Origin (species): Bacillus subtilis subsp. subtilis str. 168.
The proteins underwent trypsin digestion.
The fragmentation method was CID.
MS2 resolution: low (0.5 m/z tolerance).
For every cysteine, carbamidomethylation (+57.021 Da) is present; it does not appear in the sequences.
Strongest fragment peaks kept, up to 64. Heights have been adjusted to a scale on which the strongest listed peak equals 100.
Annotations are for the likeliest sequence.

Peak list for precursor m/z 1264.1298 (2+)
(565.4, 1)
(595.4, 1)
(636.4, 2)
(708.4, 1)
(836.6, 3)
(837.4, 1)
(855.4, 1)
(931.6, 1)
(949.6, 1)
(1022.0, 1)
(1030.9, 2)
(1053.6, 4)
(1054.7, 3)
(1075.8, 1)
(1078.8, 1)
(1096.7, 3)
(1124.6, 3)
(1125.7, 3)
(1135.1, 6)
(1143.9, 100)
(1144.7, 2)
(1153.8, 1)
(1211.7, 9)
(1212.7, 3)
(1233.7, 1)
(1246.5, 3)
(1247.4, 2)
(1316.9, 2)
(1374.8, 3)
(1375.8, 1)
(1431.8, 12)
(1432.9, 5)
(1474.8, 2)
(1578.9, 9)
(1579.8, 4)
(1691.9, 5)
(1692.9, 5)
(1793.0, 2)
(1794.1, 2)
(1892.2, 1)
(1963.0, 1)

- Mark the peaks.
  565.4,y5
636.4,y6 +A
1053.6,y10
1124.6,y11 +A
1211.7,y12 +S
1374.8,y13 +Y
1431.8,y14 +G
1578.9,y15 +F
1793.0,y17 +TL
1143.9,y22(2+)
949.6,b9
1096.7,b10 +F
931.6,b9-H2O
1125.7,a11
1054.7,y10 M+1
1212.7,y12 M+1
1432.9,y14 M+1
1579.8,y15 M+1
1794.1,y17 M+1

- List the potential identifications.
  LQPEGPLTLFGYSAGCSLAFEAAK (very strong)